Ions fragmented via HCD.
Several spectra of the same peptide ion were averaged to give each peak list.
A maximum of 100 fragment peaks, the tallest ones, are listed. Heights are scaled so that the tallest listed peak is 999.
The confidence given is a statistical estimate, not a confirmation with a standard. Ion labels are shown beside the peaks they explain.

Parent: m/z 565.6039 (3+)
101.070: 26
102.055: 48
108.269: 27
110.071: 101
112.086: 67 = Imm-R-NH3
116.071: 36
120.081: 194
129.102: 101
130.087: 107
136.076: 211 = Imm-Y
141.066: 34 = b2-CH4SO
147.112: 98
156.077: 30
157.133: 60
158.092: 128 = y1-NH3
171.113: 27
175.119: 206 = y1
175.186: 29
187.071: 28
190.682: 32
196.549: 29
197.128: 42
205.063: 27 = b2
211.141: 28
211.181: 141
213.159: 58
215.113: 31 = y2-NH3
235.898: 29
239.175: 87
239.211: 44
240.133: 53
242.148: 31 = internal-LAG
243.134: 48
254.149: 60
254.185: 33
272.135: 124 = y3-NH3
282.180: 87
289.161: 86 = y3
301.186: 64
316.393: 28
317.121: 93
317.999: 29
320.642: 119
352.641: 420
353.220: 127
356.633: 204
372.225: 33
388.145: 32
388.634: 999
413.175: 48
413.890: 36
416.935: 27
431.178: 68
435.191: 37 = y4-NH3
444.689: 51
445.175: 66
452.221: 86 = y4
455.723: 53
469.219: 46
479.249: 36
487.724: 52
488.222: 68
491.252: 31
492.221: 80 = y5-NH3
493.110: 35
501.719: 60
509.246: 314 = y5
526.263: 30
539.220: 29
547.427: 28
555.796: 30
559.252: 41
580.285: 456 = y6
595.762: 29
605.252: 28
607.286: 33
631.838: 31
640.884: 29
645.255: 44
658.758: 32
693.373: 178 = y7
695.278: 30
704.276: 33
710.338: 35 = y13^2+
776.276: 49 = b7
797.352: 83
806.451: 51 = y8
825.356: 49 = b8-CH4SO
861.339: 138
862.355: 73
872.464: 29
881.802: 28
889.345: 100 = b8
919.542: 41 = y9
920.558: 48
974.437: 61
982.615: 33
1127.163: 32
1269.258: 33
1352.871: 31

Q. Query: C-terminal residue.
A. Arginine, R.

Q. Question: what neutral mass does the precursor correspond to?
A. With 1.00728 as the proton mass, (m/z − 1.00728) × 3 = 1693.790 Da.

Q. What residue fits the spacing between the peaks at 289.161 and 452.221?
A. Taking the difference yields 163.060, in agreement with tyrosine (Y), residue mass 163.063.

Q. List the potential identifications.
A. M(ox)GAYAIDLLLAGYGGR, carrying a potassium ion in place of a proton (+37.956 Da) at an undetermined site
Chance of being right: 99%

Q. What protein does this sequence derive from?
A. ATP-dependent 6-phosphofructokinase isozyme 1 (pfkA, P0A796), residues 268 to 283.

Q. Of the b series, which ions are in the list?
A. b2, b7 and b8.

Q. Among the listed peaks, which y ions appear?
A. y1, y3, y4, y5, y6, y7, y8, y9 and y13.

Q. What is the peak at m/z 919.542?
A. m/z 919.542 is y9: the last 9 residues (LLLAGYGGR), charge 1+.